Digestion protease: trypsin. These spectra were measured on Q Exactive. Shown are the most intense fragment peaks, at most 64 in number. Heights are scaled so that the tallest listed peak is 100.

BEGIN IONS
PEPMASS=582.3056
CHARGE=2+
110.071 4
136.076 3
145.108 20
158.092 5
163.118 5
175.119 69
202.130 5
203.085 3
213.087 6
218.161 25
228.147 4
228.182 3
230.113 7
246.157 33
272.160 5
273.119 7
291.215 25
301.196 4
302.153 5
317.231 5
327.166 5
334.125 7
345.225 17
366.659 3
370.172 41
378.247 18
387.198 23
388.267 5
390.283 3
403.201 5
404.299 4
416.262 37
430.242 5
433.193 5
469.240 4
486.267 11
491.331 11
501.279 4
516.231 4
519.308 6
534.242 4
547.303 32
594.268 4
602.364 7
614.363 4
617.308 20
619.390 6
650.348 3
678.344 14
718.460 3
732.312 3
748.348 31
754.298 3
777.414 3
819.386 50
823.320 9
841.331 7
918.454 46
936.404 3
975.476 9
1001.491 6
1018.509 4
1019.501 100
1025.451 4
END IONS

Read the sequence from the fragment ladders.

The precursor has m/z 582.3056 and charge 2+, which gives a neutral mass of 1162.597 Da.

y series, read from the C-terminus, beginning at water plus a proton (19.018):
y1 175.119: +156.101 = R
y3 387.198: +212.079 = a gap, perhaps D + P
y4 486.267: +99.069 = V
y5 617.308: +131.041 = M
y6 748.348: +131.040 = M
y7 819.386: +71.038 = A
y8 918.454: +99.068 = V
Remaining mass between the last y ion and MH+: 245.15 = T with the terminal +144.10

Reading from the N-terminal end, the b series starts at a proton (1.007):
b1 246.157: +245.150 = T with the terminal +144.10
b2 345.225: +99.068 = V
b3 416.262: +71.037 = A
b4 547.303: +131.041 = M
b5 678.344: +131.041 = M
b6 777.414: +99.070 = V
Interval from the last b ion to the full peptide (MH+ less H2O): 368.18 = an unresolved gap

Combined: (itraq4)-TVAMMV{212.079}R. These steps give only the mass of each gap.

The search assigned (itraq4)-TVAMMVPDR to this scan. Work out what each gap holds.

PD weighs 212.080, for the gap of 212.079.
Whole peptide: calculated 1162.596 Da, measured 1162.597.

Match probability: 99%
Annotated peaks: y1 175.12; y3 387.20; y4 486.27; y5 617.31; y6 748.35; y7 819.39; y8 918.45; b1 246.16; b2 345.23; b3 416.26; b4 547.30; b5 678.34; b6 777.41; y1-NH3 158.09; y2-NH3 273.12; y3-NH3 370.17; y4-NH3 469.24; a1 218.16; a2 317.23; a3 388.27; a4 519.31; a5 650.35; internal-AM 203.09; internal-PD 213.09; internal-VAM 302.15; internal-AMM 334.13; internal-VAMM 433.19; tag ion 145.11